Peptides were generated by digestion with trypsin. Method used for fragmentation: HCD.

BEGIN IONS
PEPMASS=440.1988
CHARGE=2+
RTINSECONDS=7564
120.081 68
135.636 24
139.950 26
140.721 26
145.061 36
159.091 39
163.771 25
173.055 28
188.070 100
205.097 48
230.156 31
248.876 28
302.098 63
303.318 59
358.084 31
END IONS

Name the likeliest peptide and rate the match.
DGEIM[Oxidation]LW (95%)

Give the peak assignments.
a2	145.061
immonium W	159.091
b2	173.055
y1	205.097
b3	302.098